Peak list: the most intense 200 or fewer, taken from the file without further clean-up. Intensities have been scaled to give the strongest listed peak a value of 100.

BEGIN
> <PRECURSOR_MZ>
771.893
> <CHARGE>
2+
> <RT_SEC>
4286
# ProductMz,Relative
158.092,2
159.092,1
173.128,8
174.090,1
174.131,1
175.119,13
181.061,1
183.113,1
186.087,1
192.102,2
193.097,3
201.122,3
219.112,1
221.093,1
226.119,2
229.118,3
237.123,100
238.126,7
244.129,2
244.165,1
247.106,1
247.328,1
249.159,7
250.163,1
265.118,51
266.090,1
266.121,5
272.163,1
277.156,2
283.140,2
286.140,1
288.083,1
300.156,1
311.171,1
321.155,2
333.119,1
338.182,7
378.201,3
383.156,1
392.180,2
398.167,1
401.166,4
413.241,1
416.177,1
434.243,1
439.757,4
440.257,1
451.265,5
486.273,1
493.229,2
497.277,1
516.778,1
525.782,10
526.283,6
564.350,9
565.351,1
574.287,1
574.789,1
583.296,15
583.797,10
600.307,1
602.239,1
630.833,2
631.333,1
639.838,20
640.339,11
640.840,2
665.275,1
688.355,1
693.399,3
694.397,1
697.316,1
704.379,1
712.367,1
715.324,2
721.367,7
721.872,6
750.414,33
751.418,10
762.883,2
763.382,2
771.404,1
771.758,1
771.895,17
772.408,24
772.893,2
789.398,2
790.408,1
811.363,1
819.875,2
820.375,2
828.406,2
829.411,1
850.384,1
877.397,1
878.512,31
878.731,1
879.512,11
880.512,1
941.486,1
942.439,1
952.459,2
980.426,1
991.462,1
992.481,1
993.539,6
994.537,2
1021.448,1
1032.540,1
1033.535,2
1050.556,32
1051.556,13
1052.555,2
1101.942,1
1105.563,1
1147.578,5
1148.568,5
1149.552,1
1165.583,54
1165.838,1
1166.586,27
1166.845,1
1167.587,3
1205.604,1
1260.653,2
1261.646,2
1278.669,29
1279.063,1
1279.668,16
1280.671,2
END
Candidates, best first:
* TYIDGDKGELLYR: very strong
Molecular formula: C69H107N17O23
Backbone bonds with an ion: 12 of 12
From protein: Citrate synthase (gltA, Q1LKG8)
Position in protein: 62-74
Measured neutral mass: 1541.771 Da
Peptide ends: one end was not made by the enzyme
Peak assignments: 175.119 y1 | 338.182 y2 | 451.265 y3 | 564.350 y4 | 693.399 y5 | 750.414 y6 | 878.512 y7 | 439.757 y7(2+) | 993.539 y8 | 1050.556 y9 | 525.782 y9(2+) | 1165.583 y10 | 583.296 y10(2+) | 1278.669 y11 | 639.838 y11(2+) | 721.367 y12(2+) | 265.118 b2 | 378.201 b3 | 493.229 b4 | 665.275 b6 | 1205.604 b11 | 158.092 y1-NH3 | 321.155 y2-NH3 | 434.243 y3-NH3 | 1032.540 y9-H2O | 1033.535 y9-NH3 | 516.778 y9-H2O(2+) | 1147.578 y10-H2O | 574.287 y10-H2O(2+) | 1260.653 y11-H2O | 630.833 y11-H2O(2+) | 712.367 y12-H2O(2+) | 247.106 b2-H2O | 237.123 a2 | 762.883 prec-H2O(2+) | 771.895 prec(2+) | 201.122 internal ID-CO | 229.118 internal ID | 244.129 internal DK | 249.159 internal YI-CO | 277.156 internal YI | 286.140 internal IDG | 288.083 internal DGD | 300.156 internal GEL | 392.180 internal YID | 401.166 internal IDGD | 413.241 internal GELL | 416.177 internal DGDK | 238.126 a2 isotope | 250.163 internal YI-CO isotope | 266.121 b2 isotope | 440.257 y7(2+) isotope | 526.283 y9(2+) isotope | 565.351 y4 isotope | 574.789 y10-H2O(2+) isotope | 583.797 y10(2+) isotope | 631.333 y11-H2O(2+) isotope | 640.339 y11(2+) isotope | 640.840 y11(2+) 2nd isotope | 694.397 y5 isotope | 721.872 y12(2+) isotope | 751.418 y6 isotope | 763.382 prec-H2O(2+) isotope | 879.512 y7 isotope | 880.512 y7 2nd isotope | 994.537 y8 isotope | 1051.556 y9 isotope | 1052.555 y9 2nd isotope | 1166.586 y10 isotope | 1167.587 y10 2nd isotope | 1261.646 y11-H2O isotope | 1279.668 y11 isotope | 1280.671 y11 2nd isotope

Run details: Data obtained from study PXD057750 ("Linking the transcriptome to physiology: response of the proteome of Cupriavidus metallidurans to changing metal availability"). Origin (species): Cupriavidus metallidurans CH34. The sample: medium: Tris-buffered mineral salt medium with sodium gluconate. The digestion used trypsin. Peptides were fragmented with HCD and the spectra were recorded on Orbitrap Exploris 480.